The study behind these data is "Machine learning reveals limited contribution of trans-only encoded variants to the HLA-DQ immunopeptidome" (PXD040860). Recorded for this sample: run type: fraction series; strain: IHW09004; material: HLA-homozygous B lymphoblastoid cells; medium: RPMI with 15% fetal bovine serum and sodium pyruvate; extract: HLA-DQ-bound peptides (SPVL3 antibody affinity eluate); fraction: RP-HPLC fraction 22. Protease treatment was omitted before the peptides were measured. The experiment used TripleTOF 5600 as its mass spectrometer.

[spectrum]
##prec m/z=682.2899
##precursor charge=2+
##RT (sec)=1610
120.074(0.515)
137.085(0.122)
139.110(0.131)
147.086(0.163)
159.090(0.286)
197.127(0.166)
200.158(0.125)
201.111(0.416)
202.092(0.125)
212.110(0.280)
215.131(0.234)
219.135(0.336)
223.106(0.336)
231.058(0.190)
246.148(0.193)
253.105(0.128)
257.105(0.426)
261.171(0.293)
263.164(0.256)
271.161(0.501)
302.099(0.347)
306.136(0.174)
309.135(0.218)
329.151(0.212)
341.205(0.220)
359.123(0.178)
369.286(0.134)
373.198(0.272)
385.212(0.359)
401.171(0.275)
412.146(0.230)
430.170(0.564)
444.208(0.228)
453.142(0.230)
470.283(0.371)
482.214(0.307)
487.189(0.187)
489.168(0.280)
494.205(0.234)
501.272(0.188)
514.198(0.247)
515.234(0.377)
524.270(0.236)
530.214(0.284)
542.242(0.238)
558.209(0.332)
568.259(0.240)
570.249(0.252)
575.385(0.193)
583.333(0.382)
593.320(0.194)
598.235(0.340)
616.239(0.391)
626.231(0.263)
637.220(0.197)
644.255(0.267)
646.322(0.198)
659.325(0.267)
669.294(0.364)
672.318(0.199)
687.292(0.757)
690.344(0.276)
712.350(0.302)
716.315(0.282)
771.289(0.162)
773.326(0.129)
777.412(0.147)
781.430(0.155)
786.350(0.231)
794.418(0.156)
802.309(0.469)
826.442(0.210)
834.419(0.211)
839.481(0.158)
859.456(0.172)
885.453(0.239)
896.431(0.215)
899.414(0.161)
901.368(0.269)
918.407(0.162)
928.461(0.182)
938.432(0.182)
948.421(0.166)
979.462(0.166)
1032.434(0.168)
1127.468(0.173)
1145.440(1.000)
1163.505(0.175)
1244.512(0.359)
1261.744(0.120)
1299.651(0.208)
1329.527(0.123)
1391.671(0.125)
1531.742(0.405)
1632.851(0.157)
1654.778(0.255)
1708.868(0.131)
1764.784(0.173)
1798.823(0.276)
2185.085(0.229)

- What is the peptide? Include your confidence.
  GADDAWADVEDVT
Estimated probability: 99%

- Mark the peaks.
  y2: 219.135
b4: 359.123
b6: 616.239
b8: 802.309
b9: 901.368
b11: 1145.440
b12: 1244.512
b5-18: 412.146
b6-18: 598.235
Imm-W: 159.090

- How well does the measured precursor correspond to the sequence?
  The calculated m/z is 682.2861, so the error is +5.6 ppm.

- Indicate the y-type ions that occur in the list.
  y2.

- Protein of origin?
  Phosphatidylinositol-3,5-bisphosphate 3-phosphatase MTMR14 (MTMR14, Q8NCE2), residues 166 to 178.

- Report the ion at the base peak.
  Peak at m/z 1145.440, assigned b11: the first 11 residues (GADDAWADVED), charge 1+.